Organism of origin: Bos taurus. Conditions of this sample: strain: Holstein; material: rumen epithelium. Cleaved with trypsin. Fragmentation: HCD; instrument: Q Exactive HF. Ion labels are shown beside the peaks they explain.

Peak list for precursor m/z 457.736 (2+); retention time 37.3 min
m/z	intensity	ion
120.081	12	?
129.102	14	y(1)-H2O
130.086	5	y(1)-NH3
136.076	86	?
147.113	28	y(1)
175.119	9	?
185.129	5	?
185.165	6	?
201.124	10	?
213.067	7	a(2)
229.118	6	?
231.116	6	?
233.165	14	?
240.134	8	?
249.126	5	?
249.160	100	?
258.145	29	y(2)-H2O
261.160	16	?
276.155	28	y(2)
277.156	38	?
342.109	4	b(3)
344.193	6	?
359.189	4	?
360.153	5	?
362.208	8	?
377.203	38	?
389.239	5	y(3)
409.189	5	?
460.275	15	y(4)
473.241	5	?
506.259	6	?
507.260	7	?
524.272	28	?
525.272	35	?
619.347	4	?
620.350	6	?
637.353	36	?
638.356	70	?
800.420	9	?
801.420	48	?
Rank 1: C[+39.9949]PTIALEK
Match probability: 0.70
Observed mass: 913.457 Da